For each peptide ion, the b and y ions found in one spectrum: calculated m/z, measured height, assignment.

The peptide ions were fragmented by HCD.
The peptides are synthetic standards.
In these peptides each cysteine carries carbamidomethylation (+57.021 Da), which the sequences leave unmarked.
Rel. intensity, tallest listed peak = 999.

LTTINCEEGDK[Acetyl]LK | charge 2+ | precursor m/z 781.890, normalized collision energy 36
147.113	190	y1
215.139	390	b2
260.197	170	y2
316.187	110	b3
430.302	609	y3
510.737	40	y8++
543.314	30	b5
545.329	180	y4
567.758	20	y9++
602.351	729	y5
731.393	559	y6
860.436	420	y7
1020.467	559	y8
1134.510	999	y9
1247.594	210	y10
1348.641	150	y11
1449.689	30	y12

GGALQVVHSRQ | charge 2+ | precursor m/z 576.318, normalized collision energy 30
147.076	649	y1
186.087	360	b3
299.171	320	b4
303.178	80	y2
363.206	30	y6++
390.210	470	y3
427.230	420	b5
483.778	310	y8++
503.283	310	b10++
519.296	100	y9++
526.298	230	b6
527.268	849	y4
547.807	50	y10++
625.367	80	b7
626.337	999	y5
725.405	869	y6
762.426	160	b8
849.458	50	b9
853.464	809	y7
966.548	70	y8
1005.559	40	b10

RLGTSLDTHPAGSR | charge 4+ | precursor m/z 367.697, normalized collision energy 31
175.119	100	y1
244.135	100	y5++
270.192	70	b2
312.664	120	y6++
319.172	60	y3
327.214	140	b3
363.188	60	y7++
390.210	110	y4
420.702	190	y8++
428.262	90	b4
477.244	60	y9++
487.262	999	y5
515.294	180	b5
520.760	20	y10++
624.321	50	y6
725.369	30	y7
840.396	20	y8

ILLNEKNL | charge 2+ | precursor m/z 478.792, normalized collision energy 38
132.102	110	y1
227.175	999	b2
246.145	130	y2
340.259	20	b3
374.240	529	y3
503.282	180	y4
617.325	310	y5
730.409	280	y6
825.483	40	b7
843.493	100	y7

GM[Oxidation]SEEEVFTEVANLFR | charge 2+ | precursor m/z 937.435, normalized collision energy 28
175.119	120	y1
205.064	120	b2
322.187	170	y2
421.139	40	b4
435.271	100	y3
549.314	150	y4
620.352	240	y5
679.224	100	b6
719.420	220	y6
778.292	140	b7
848.462	200	y7
949.510	490	y8
1096.579	999	y9
1195.647	360	y10
1324.690	260	y11
1453.732	220	y12
1669.807	100	y14